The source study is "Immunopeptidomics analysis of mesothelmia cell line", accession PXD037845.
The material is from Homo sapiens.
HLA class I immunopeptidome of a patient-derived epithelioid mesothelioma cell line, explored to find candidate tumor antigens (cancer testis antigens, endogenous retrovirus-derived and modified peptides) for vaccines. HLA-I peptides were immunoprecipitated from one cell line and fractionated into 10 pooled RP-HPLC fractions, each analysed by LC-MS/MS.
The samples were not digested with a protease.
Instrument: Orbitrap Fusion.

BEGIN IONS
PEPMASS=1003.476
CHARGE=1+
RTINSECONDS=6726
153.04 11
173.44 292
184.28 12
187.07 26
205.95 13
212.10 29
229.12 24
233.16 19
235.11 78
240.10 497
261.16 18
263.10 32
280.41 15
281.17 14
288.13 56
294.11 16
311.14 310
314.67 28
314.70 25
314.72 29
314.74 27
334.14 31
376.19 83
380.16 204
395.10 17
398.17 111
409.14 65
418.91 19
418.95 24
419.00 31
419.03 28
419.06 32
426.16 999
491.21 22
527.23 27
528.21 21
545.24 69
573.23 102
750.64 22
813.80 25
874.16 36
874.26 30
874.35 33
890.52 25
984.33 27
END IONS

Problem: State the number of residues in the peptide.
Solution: 9 amino acid residues.

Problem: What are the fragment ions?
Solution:
mz,ion
426.16,b4+
240.10,b2+
311.14,b3+
398.17,a4+
573.23,b5+
376.19,DFL internal
235.11,DF-CO internal
545.24,a5+
409.14,b4-NH3+
263.10,DF internal
334.14,ADF internal
212.10,a2+
187.07,AD internal
229.12,LD internal
491.21,DFLD internal
233.16,FL-CO internal
261.16,FL internal

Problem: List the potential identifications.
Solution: [-17.0265]-QQADFLDAL
Conf.: very likely, 95%
Other candidates: none in contention

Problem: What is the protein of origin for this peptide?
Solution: X-ray repair cross-complementing protein 5 (XRCC5, P13010), residues 103 to 111.

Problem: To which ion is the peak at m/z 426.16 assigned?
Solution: mz=426.16; ion=b4+; description=the first 4 residues (QQAD), charge 1+